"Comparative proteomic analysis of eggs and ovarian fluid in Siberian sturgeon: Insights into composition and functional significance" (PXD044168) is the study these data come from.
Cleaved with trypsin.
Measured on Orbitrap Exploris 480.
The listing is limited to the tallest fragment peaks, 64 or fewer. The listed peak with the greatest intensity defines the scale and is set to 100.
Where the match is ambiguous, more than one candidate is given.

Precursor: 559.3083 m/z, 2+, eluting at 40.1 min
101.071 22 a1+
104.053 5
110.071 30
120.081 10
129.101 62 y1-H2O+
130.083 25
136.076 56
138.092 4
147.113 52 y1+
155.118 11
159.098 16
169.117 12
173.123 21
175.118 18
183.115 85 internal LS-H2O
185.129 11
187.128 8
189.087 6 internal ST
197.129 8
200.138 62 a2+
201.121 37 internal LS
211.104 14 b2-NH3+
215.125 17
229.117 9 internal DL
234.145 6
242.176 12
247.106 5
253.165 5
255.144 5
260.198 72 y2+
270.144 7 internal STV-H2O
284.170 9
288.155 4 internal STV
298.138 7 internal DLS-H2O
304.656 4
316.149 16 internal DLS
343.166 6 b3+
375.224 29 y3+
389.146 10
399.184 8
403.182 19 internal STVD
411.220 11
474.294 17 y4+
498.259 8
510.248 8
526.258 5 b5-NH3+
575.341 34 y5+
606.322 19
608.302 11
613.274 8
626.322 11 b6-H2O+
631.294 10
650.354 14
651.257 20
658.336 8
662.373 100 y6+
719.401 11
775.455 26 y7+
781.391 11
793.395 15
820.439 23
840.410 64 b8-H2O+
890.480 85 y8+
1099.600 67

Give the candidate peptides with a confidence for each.
QVDLSTVDLK (confident, 99%)

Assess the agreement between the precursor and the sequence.
The calculated m/z is 559.3086, so the error is -0.5 ppm.

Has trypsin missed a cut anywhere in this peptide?
None were missed.